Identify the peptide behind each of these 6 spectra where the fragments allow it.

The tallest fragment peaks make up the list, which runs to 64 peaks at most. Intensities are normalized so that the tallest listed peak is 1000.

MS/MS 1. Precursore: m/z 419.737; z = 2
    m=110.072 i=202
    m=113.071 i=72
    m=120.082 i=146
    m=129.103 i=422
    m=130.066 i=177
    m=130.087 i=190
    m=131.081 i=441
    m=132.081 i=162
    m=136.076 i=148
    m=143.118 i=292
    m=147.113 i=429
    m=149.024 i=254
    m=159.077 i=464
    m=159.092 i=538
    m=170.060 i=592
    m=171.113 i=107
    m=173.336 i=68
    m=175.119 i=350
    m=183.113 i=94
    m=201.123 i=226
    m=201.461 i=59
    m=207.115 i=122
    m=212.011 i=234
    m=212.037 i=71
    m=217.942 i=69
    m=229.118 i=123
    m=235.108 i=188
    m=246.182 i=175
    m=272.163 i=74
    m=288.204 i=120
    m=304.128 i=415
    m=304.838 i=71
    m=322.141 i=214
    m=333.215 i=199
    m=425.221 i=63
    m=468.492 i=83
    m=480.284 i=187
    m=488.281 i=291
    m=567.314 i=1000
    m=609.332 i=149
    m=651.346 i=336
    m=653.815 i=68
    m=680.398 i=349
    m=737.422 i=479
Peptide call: TGISFSVK (confident)
Precursor neutral mass: 837.459 Da
Ions assigned:
    m=110.072 i=202 "?"
    m=113.071 i=72 "?"
    m=120.082 i=146 "immonium F"
    m=129.103 i=422 "y1-H2O"
    m=130.066 i=177 "?"
    m=130.087 i=190 "y1-NH3"
    m=131.081 i=441 "a2"
    m=132.081 i=162 "?"
    m=136.076 i=148 "?"
    m=143.118 i=292 "?"
    m=147.113 i=429 "y1"
    m=149.024 i=254 "?"
    m=159.077 i=464 "b2"
    m=159.092 i=538 "?"
    m=170.060 i=592 "?"
    m=171.113 i=107 "?"
    m=173.336 i=68 "?"
    m=175.119 i=350 "?"
    m=183.113 i=94 "?"
    m=201.123 i=226 "?"
    m=201.461 i=59 "?"
    m=207.115 i=122 "?"
    m=212.011 i=234 "?"
    m=212.037 i=71 "?"
    m=217.942 i=69 "?"
    m=229.118 i=123 "?"
    m=235.108 i=188 "?"
    m=246.182 i=175 "y2"
    m=272.163 i=74 "b3"
    m=288.204 i=120 "?"
    m=304.128 i=415 "int(SFS-H2O)"
    m=304.838 i=71 "?"
    m=322.141 i=214 "int(SFS)"
    m=333.215 i=199 "y3"
    m=425.221 i=63 "?"
    m=468.492 i=83 "?"
    m=480.284 i=187 "y4"
    m=488.281 i=291 "?"
    m=567.314 i=1000 "y5"
    m=609.332 i=149 "?"
    m=651.346 i=336 "?"
    m=653.815 i=68 "?"
    m=680.398 i=349 "y6"
    m=737.422 i=479 "y7"

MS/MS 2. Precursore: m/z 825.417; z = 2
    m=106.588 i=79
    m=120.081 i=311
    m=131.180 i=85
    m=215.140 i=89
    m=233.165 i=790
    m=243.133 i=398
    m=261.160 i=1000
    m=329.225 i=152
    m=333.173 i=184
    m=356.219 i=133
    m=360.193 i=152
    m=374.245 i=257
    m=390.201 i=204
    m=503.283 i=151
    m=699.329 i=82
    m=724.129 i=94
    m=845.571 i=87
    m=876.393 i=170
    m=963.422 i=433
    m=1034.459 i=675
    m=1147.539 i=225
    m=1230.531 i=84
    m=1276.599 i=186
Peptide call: LFLELASGVEEEDAK (confident)
Species: Bacillus subtilis
Precursor neutral mass: 1648.819 Da
Ions assigned:
    m=106.588 i=79 "?"
    m=120.081 i=311 "immonium F"
    m=131.180 i=85 "?"
    m=215.140 i=89 "int(LE-CO)"
    m=233.165 i=790 "a2"
    m=243.133 i=398 "int(LE)"
    m=261.160 i=1000 "b2"
    m=329.225 i=152 "?"
    m=333.173 i=184 "y3"
    m=356.219 i=133 "int(LEL)"
    m=360.193 i=152 "?"
    m=374.245 i=257 "b3"
    m=390.201 i=204 "int(FLE)"
    m=503.283 i=151 "b4"
    m=699.329 i=82 "?"
    m=724.129 i=94 "?"
    m=845.571 i=87 "?"
    m=876.393 i=170 "y8"
    m=963.422 i=433 "y9"
    m=1034.459 i=675 "y10"
    m=1147.539 i=225 "y11"
    m=1230.531 i=84 "?"
    m=1276.599 i=186 "y12"

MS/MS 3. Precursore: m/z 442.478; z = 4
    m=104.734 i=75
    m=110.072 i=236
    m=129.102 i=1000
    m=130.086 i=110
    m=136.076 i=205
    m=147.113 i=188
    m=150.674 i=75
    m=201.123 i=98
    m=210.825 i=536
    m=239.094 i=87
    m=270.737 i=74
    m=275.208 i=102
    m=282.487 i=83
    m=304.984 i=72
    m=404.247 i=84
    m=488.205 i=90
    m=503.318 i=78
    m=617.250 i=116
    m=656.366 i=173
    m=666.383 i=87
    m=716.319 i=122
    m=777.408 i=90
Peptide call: VEDRDTVGTQYVEKK (fairly confident)
Species: Bacillus subtilis
Precursor neutral mass: 1765.883 Da
Ions assigned:
    m=104.734 i=75 "?"
    m=110.072 i=236 "?"
    m=129.102 i=1000 "y1-H2O"
    m=130.086 i=110 "y1-NH3"
    m=136.076 i=205 "immonium Y"
    m=147.113 i=188 "y1"
    m=150.674 i=75 "?"
    m=201.123 i=98 "a2"
    m=210.825 i=536 "?"
    m=239.094 i=87 "?"
    m=270.737 i=74 "?"
    m=275.208 i=102 "y2"
    m=282.487 i=83 "?"
    m=304.984 i=72 "?"
    m=404.247 i=84 "y3"
    m=488.205 i=90 "?"
    m=503.318 i=78 "y4"
    m=617.250 i=116 "?"
    m=656.366 i=173 "?"
    m=666.383 i=87 "y5"
    m=716.319 i=122 "b6"
    m=777.408 i=90 "y6-NH3"

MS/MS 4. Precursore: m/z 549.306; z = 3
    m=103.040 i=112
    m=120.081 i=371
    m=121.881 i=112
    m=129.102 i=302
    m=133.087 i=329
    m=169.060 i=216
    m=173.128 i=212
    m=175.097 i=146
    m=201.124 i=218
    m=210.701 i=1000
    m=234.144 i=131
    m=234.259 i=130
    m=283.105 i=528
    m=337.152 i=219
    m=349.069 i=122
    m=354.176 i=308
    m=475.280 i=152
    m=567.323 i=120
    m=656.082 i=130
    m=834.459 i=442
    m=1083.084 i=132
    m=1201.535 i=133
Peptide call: EGNVLSLVTKLEESK (tentative)
Precursor neutral mass: 1644.896 Da
Ions assigned:
    m=103.040 i=112 "?"
    m=120.081 i=371 "?"
    m=121.881 i=112 "?"
    m=129.102 i=302 "y1-H2O"
    m=133.087 i=329 "?"
    m=169.060 i=216 "b2-H2O"
    m=173.128 i=212 "?"
    m=175.097 i=146 "?"
    m=201.124 i=218 "?"
    m=210.701 i=1000 "?"
    m=234.144 i=131 "y2"
    m=234.259 i=130 "?"
    m=283.105 i=528 "b3-H2O"
    m=337.152 i=219 "?"
    m=349.069 i=122 "?"
    m=354.176 i=308 "?"
    m=475.280 i=152 "?"
    m=567.323 i=120 "y10++"
    m=656.082 i=130 "?"
    m=834.459 i=442 "y7"
    m=1083.084 i=132 "?"
    m=1201.535 i=133 "?"

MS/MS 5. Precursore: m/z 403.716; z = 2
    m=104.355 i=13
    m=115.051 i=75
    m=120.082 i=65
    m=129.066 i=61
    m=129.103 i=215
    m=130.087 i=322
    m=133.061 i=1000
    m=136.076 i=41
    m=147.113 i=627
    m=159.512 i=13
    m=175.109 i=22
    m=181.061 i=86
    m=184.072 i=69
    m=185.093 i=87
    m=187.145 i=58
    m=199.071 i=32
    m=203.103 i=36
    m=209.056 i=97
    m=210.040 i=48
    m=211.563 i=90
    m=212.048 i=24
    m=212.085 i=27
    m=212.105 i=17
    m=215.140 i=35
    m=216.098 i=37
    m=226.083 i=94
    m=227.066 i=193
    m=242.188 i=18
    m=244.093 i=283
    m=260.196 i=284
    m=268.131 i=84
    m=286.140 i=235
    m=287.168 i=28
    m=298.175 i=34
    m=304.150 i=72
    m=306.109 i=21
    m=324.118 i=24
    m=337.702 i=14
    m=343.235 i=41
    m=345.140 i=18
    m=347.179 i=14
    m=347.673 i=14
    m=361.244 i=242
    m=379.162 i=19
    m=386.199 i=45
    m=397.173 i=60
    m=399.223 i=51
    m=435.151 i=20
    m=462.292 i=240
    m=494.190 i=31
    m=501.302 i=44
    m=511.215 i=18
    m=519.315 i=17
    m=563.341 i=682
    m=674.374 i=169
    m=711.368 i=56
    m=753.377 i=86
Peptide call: DQTTTIK (confident)
Species: Bacillus subtilis
Precursor neutral mass: 805.417 Da
Ions assigned:
    m=104.355 i=13 "?"
    m=115.051 i=75 "?"
    m=120.082 i=65 "?"
    m=129.066 i=61 "?"
    m=129.103 i=215 "y1-H2O"
    m=130.087 i=322 "y1-NH3"
    m=133.061 i=1000 "?"
    m=136.076 i=41 "?"
    m=147.113 i=627 "y1"
    m=159.512 i=13 "?"
    m=175.109 i=22 "int(TT-CO)"
    m=181.061 i=86 "?"
    m=184.072 i=69 "?"
    m=185.093 i=87 "int(TT-H2O)"
    m=187.145 i=58 "int(TI-CO)"
    m=199.071 i=32 "?"
    m=203.103 i=36 "int(TT)"
    m=209.056 i=97 "?"
    m=210.040 i=48 "?"
    m=211.563 i=90 "?"
    m=212.048 i=24 "?"
    m=212.085 i=27 "?"
    m=212.105 i=17 "?"
    m=215.140 i=35 "int(TI)"
    m=216.098 i=37 "a2"
    m=226.083 i=94 "b2-H2O"
    m=227.066 i=193 "b2-NH3"
    m=242.188 i=18 "y2-H2O"
    m=244.093 i=283 "b2"
    m=260.196 i=284 "y2"
    m=268.131 i=84 "?"
    m=286.140 i=235 "int(TTT-H2O)"
    m=287.168 i=28 "?"
    m=298.175 i=34 "?"
    m=304.150 i=72 "int(TTT)"
    m=306.109 i=21 "?"
    m=324.118 i=24 "?"
    m=337.702 i=14 "?"
    m=343.235 i=41 "y3-H2O"
    m=345.140 i=18 "b3"
    m=347.179 i=14 "?"
    m=347.673 i=14 "?"
    m=361.244 i=242 "y3"
    m=379.162 i=19 "?"
    m=386.199 i=45 "?"
    m=397.173 i=60 "?"
    m=399.223 i=51 "?"
    m=435.151 i=20 "?"
    m=462.292 i=240 "y4"
    m=494.190 i=31 "?"
    m=501.302 i=44 "?"
    m=511.215 i=18 "?"
    m=519.315 i=17 "?"
    m=563.341 i=682 "y5"
    m=674.374 i=169 "y6-NH3"
    m=711.368 i=56 "?"
    m=753.377 i=86 "?"

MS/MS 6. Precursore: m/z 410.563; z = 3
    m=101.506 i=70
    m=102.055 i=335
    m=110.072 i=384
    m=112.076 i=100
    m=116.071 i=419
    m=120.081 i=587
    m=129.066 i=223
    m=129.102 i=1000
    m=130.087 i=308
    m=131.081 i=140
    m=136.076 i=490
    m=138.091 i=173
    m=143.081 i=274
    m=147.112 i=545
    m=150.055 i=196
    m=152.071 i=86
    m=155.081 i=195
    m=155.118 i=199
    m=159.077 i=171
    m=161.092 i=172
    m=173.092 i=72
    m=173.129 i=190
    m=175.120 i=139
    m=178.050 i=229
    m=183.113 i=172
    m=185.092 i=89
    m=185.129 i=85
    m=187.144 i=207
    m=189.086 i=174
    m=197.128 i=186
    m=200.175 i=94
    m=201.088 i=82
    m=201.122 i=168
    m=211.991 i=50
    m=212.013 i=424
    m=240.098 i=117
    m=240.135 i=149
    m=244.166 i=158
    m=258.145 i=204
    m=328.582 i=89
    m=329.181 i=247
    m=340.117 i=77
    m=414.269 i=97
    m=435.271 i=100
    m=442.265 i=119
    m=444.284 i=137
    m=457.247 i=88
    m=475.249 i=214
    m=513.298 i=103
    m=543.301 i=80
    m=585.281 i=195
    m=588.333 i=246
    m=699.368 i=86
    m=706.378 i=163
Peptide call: KEAIAELEQAK (confident)
Species: Bacillus subtilis
Precursor neutral mass: 1228.667 Da
Ions assigned:
    m=101.506 i=70 "?"
    m=102.055 i=335 "immonium E"
    m=110.072 i=384 "?"
    m=112.076 i=100 "?"
    m=116.071 i=419 "?"
    m=120.081 i=587 "?"
    m=129.066 i=223 "?"
    m=129.102 i=1000 "y1-H2O"
    m=130.087 i=308 "y1-NH3"
    m=131.081 i=140 "?"
    m=136.076 i=490 "?"
    m=138.091 i=173 "?"
    m=143.081 i=274 "?"
    m=147.112 i=545 "y1"
    m=150.055 i=196 "?"
    m=152.071 i=86 "?"
    m=155.081 i=195 "?"
    m=155.118 i=199 "?"
    m=159.077 i=171 "?"
    m=161.092 i=172 "?"
    m=173.092 i=72 "?"
    m=173.129 i=190 "?"
    m=175.120 i=139 "?"
    m=178.050 i=229 "?"
    m=183.113 i=172 "?"
    m=185.092 i=89 "?"
    m=185.129 i=85 "?"
    m=187.144 i=207 "?"
    m=189.086 i=174 "?"
    m=197.128 i=186 "?"
    m=200.175 i=94 "?"
    m=201.088 i=82 "?"
    m=201.122 i=168 "y2-NH3"
    m=211.991 i=50 "?"
    m=212.013 i=424 "?"
    m=240.098 i=117 "?"
    m=240.135 i=149 "b2-H2O"
    m=244.166 i=158 "?"
    m=258.145 i=204 "b2"
    m=328.582 i=89 "?"
    m=329.181 i=247 "b3"
    m=340.117 i=77 "?"
    m=414.269 i=97 "a4"
    m=435.271 i=100 "?"
    m=442.265 i=119 "b4"
    m=444.284 i=137 "?"
    m=457.247 i=88 "?"
    m=475.249 i=214 "y4"
    m=513.298 i=103 "b5"
    m=543.301 i=80 "?"
    m=585.281 i=195 "?"
    m=588.333 i=246 "y5"
    m=699.368 i=86 "y6-H2O"
    m=706.378 i=163 "?"

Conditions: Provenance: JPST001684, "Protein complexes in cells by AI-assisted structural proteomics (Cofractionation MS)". Sample origin: Bacillus subtilis subsp. subtilis str. 168. The study maps protein–protein interactions in Bacillus subtilis by combining in-cell crosslinking MS, co-fractionation MS and AlphaFold-Multimer structure prediction. In this co-fractionation dataset, lysates of cells crosslinked in vivo with DSSO and of untreated cells (three replicates each) were separated by size exclusion chromatography and fractions analysed by label-free LC-MS/MS to compare co-elution profiles. Cleavage enzyme: trypsin. Data were collected on Q Exactive.